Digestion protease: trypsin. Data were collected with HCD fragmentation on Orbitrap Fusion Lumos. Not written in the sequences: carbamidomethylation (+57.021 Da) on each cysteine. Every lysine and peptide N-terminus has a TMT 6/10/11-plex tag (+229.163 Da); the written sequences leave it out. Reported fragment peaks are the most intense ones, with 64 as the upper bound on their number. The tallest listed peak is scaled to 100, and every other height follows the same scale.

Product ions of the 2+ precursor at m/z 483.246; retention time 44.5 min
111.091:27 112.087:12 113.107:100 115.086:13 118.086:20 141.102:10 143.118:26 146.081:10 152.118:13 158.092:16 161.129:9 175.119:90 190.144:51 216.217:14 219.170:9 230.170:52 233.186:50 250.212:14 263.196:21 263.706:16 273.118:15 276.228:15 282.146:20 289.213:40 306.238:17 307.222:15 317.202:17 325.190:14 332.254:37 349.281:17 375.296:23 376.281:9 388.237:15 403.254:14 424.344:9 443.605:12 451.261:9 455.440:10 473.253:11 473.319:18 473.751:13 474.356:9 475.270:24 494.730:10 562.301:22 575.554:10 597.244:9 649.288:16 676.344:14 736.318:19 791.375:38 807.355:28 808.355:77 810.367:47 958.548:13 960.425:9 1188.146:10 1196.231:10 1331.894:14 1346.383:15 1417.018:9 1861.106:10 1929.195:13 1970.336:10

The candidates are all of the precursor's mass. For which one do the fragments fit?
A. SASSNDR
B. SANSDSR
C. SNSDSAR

A = SASSNDR. Ion matches (b and y): 8 for A, 5 for B and 4 for C.

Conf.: 0.99
Ion assignments: y(1) at 175.12, whole tag at 230.17, b(6) at 791.38, b(3) at 475.27, b(4) at 562.30, b(1) at 317.20, y(6) at 649.29, y(1)-NH3 at 158.09, b(2) at 388.24, y(2)-NH3 at 273.12, b(5) at 676.34, imm R-NH3 at 112.09